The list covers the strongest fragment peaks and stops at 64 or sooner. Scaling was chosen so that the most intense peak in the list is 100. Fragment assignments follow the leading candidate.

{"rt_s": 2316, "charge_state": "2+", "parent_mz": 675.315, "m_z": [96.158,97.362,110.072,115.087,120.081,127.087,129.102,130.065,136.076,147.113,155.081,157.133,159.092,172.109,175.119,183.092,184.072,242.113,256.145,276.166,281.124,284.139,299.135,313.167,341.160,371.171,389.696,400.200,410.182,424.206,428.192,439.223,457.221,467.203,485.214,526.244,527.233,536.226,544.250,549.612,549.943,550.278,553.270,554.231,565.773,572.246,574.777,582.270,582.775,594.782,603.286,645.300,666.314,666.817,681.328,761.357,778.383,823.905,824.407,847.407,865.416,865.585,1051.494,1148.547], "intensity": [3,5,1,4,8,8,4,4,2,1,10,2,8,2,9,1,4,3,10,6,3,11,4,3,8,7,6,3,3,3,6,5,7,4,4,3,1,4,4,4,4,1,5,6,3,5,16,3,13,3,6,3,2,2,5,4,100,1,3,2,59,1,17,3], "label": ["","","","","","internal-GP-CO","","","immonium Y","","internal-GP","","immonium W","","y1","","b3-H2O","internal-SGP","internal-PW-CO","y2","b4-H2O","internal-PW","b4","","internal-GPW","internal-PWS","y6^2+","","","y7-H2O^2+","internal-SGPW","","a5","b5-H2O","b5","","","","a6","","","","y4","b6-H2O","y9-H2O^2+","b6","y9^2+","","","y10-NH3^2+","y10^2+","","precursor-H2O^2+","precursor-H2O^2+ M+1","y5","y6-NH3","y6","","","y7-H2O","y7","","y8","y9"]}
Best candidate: GSGPWSPQNYTR
Confidence: almost certain
Molecular formula: C59H84N18O19; Calculated monoisotopic mass: 1348.6160 Da; Cleavages seen: 9 of 11; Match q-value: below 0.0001; Measured neutral mass: 1348.615 Da; Order not fixed by the main ion series: G1-S2, N9-Y10

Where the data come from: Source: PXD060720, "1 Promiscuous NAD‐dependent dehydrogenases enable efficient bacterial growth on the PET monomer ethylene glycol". The sample derives from Paracoccus denitrificans SD1. The sample: material: cells. Protease used: trypsin. Instrument: Orbitrap Exploris 480; fragmentation: HCD.